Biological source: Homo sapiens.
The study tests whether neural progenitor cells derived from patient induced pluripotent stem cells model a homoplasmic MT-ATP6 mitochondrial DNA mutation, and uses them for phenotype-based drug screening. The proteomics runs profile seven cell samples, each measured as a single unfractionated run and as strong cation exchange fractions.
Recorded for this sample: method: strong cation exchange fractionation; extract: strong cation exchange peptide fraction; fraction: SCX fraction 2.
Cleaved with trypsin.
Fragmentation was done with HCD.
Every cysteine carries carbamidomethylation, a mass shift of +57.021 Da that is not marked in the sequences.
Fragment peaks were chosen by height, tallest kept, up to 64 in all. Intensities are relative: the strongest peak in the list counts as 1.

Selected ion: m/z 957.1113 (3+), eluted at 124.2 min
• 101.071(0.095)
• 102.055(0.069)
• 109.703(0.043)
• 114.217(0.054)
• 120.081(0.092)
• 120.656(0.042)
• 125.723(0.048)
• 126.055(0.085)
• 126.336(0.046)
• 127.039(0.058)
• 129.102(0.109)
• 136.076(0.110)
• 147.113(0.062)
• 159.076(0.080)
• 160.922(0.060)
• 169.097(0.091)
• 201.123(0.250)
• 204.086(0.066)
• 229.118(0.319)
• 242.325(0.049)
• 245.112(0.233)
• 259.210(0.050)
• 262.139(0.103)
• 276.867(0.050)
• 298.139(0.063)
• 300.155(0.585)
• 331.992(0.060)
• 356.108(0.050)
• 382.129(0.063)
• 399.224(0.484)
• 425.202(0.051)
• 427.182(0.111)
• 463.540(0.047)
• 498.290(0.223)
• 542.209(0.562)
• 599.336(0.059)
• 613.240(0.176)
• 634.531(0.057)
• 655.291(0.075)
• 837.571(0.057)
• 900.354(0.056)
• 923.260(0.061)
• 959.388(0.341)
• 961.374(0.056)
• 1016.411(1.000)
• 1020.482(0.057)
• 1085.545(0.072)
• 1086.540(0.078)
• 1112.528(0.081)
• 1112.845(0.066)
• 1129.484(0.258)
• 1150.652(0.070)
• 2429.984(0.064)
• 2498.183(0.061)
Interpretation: DLAVVTQSAEAPAEEDLLGPNCYYDK selected as M+1
Match probability: 90%
Modified residues: only the fixed ones
Intensity explained: 72%
Bonds covered: 11 of 25
Protein: Protein LSM14 homolog B (LSM14B, Q9BX40)
Residues: 289-314
Order taken from the database: D1-L2, Q7-A11, P12-L18, P20-Y23
Ion assignments: Q immonium = 101.07, E immonium = 102.06, y1-H2O+ = 129.10, Y immonium = 136.08, y1+ = 147.11, SA internal = 159.08, AP internal = 169.10, a2+ = 201.12, b2+ = 229.12, y2-NH3+ = 245.11, y2+ = 262.14, EAP internal = 298.14, b3+ = 300.16, b4+ = 399.22, y3+ = 425.20, PAEE internal = 427.18, b5+ = 498.29, PAEED internal = 542.21, b6+ = 599.34, PAEEDL internal = 655.29, y7+ = 959.39, y8+ = 1016.41, b11+ = 1085.55, b11+ iso1 = 1086.54